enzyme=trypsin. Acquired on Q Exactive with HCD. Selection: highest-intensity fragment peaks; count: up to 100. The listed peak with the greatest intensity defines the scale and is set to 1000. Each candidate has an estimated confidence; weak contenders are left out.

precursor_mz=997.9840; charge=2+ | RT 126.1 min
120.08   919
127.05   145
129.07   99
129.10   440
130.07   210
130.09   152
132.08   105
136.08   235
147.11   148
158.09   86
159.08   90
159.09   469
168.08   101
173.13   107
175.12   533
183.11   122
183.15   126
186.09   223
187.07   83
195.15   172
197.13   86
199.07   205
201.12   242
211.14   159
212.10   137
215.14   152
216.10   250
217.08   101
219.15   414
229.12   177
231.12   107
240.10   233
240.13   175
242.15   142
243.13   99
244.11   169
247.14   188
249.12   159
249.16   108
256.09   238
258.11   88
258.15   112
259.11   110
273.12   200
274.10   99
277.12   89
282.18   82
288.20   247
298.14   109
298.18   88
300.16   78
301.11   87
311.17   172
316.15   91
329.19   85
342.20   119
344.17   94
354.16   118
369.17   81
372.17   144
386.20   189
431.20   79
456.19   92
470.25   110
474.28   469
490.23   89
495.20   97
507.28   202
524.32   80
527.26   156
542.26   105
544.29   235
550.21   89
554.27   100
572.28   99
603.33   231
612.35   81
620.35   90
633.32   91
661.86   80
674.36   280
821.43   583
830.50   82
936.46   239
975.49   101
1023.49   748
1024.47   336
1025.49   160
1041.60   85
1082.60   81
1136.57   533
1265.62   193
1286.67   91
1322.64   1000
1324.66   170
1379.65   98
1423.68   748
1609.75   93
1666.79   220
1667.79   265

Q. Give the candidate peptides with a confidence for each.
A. LSQGWTGELSDFAEWLR
Estimated confidence: very high, 99%

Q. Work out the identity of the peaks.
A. y1 at 175.12 | y2 at 288.20 | y3 at 474.28 | y4 at 603.33 | y5 at 674.36 | y6 at 821.43 | y7 at 936.46 | y8 at 1023.49 | y9 at 1136.57 | y10 at 1265.62 | y11 at 1322.64 | y12 at 1423.68 | y14 at 1666.79 | b2 at 201.12 | b3 at 329.19 | b4 at 386.20 | b5 at 572.28 | y1-NH3 at 158.09 | b2-H2O at 183.11 | b3-H2O at 311.17 | b4-NH3 at 369.17 | b5-H2O at 554.27 | a2 at 173.13 | a5 at 544.29 | int. QG at 186.09 | int. GE at 187.07 | int. EL-CO at 215.14 | int. SQ at 216.10 | int. EL at 243.13 | int. GW at 244.11 | int. SQG at 273.12 | int. LSD-H2O at 298.14 | int. GEL at 300.16 | int. LSD at 316.15 | int. QGW at 372.17 | immonium F at 120.08 | immonium W at 159.09 | y14 13C at 1667.79

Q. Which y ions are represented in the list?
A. y1, y2, y3, y4, y5, y6, y7, y8, y9, y10, y11, y12 and y14.

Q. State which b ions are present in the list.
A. b2, b3, b4 and b5.